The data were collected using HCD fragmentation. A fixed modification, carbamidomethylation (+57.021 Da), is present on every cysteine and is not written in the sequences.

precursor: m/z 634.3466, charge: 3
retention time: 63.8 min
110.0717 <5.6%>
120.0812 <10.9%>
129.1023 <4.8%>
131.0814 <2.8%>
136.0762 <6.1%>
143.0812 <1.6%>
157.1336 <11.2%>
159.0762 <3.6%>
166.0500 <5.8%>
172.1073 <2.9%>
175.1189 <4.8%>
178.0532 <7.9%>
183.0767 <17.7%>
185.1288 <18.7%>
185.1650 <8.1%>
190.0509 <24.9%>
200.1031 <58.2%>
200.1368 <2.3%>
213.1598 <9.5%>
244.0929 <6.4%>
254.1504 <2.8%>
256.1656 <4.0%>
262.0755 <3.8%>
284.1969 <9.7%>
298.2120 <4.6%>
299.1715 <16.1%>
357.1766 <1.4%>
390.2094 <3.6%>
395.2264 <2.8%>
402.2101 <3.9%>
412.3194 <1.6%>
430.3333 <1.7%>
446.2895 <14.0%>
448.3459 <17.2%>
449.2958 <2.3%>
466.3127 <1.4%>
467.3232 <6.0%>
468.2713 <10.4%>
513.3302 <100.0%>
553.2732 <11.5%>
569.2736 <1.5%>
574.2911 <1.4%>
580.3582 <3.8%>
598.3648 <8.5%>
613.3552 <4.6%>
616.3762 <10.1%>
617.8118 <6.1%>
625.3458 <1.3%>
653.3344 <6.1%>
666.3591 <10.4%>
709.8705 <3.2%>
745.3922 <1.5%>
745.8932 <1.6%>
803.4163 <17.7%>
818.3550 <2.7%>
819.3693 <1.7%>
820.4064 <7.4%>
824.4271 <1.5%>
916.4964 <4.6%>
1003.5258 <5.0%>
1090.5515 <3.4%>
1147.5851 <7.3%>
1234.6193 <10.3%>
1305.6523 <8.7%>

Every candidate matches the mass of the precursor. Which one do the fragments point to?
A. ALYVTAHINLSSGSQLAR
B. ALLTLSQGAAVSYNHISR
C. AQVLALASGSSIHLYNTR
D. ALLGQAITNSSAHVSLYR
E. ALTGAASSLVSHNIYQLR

C, i.e. AQVLALASGSSIHLYNTR.

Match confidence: firm
Fragment ions: 110.0717 imm. H, 136.0762 imm. Y, 172.1073 a2, 175.1189 y1, 183.0767 b2-NH3, 200.1031 b2, 256.1656 internal ALA, 284.1969 internal VLA, 298.2120 internal LAL, 299.1715 b3, 390.2094 y3, 395.2264 b4-NH3, 402.2101 y6++, 553.2732 y4, 574.2911 y10++, 617.8118 y11++, 653.3344 y12++, 666.3591 y5, 709.8705 y13++, 745.3922 y14++, 745.8932 y14++ isotope, 803.4163 y6, 916.4964 y7, 1003.5258 y8, 1147.5851 y10, 1234.6193 y11, 1305.6523 y12